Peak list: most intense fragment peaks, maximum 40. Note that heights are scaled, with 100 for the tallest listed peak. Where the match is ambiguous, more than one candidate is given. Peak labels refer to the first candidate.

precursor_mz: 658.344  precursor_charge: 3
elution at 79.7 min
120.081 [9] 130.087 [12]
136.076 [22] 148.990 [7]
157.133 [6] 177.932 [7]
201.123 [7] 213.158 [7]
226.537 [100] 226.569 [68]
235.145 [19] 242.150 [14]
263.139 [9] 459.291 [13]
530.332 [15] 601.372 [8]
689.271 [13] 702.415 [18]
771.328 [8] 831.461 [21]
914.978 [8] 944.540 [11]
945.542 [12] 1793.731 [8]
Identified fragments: y5 459.29, y6 530.33, y7 601.37, y8 702.42, y9 831.46, y10 944.54, b7 689.27, y1-NH3 130.09, b8-NH3 771.33, y10+i 945.54
Peptide matches:
1) TTDDGQAVIQLETAAGAAIK | high
Modifications: none
Monoisotopic mass: 1972.0113 Da
Share of listed intensity explained: 31%
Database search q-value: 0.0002
Observed mass: 1972.010 Da
Order not shown by the fragments: T1-A7, V8-Q10, G16-K20

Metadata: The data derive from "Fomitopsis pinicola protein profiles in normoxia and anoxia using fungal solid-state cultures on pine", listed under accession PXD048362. The sample material stems from Fomitopsis pinicola. Digest: trypsin. Tandem mass spectra were obtained on Orbitrap Exploris 480.